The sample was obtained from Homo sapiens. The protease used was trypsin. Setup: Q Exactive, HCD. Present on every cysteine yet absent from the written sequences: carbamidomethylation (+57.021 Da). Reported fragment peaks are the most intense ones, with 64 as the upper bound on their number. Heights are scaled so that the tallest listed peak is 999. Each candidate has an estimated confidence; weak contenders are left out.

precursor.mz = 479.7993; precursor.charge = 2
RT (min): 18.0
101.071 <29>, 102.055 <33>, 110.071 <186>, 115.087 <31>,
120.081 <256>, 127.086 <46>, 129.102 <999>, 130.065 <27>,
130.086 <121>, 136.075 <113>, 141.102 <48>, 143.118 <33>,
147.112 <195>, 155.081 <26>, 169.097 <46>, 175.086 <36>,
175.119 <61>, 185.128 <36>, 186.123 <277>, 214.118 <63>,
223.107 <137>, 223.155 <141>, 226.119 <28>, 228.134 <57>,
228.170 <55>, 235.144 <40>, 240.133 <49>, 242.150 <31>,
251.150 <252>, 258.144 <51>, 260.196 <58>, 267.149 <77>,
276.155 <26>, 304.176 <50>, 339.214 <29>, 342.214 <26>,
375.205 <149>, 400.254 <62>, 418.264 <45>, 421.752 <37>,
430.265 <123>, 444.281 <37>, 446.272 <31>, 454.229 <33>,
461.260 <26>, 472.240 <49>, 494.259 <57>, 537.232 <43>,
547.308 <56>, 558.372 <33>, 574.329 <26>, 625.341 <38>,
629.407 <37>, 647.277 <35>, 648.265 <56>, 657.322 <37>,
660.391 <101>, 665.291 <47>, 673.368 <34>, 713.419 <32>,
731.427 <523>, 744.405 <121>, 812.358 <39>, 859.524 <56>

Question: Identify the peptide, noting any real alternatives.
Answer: VKALESALK (almost certain, 99%)

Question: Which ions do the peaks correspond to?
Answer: {"102.055": "Imm-E", "129.102": "y1-H2O", "130.086": "y1-NH3", "147.112": "y1", "228.170": "b2", "260.196": "y2", "400.254": "y4-H2O", "418.264": "y4", "421.752": "y8-NH3^2", "430.265": "y8^2", "547.308": "y5", "660.391": "y6", "713.419": "y7-H2O", "731.427": "y7", "859.524": "y8"}

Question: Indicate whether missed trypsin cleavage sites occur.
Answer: 1, after K2.

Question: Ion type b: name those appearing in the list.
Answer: b2.

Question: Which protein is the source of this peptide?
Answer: Kinesin-1 heavy chain (KIF5B, P33176), residues 874 to 882; number of other genes with the same peptide: 1.

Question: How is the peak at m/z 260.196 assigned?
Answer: The ion at m/z 260.196 is y2, corresponding to the last 2 residues (LK), charge 1+.